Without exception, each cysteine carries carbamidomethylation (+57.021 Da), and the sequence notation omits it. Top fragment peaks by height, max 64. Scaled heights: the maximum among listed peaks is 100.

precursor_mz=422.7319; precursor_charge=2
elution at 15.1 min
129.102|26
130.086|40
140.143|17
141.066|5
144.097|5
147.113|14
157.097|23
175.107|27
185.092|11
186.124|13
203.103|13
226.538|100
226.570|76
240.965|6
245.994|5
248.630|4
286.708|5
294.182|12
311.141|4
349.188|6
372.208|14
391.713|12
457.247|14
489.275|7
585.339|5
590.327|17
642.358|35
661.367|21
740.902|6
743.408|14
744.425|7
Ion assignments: y1 = 147.113, y2 = 294.182, y3 = 457.247, y4 = 585.339, y5 = 642.358, y6 = 743.408, y6²⁺ = 372.208, b2 = 203.103, y1-H2O = 129.102, y1-NH3 = 130.086, b2-H2O = 185.092, a2 = 175.107, internal GKY = 349.188
Leading candidate: TTGKYFK (confident)
Modified residues: none; Formula: C40H61N9O11; Calculated monoisotopic mass: 843.4491 Da; Precursor mass error: +0.2 ppm; Backbone bonds with an ion: 6 of 6; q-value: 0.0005; From protein: GLUG domain-containing protein (CBS1_07545, A0ABX5QT97); Location: 442-448; Taxon: Fervidobacterium changbaicum

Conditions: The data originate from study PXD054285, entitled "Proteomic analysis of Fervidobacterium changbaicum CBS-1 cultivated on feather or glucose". Sample: Fervidobacterium changbaicum. Conditions of this sample: strain: CBS-1; genome: CP026721. Peptides were produced with trypsin as the protease. Spectra from Orbitrap Exploris 480.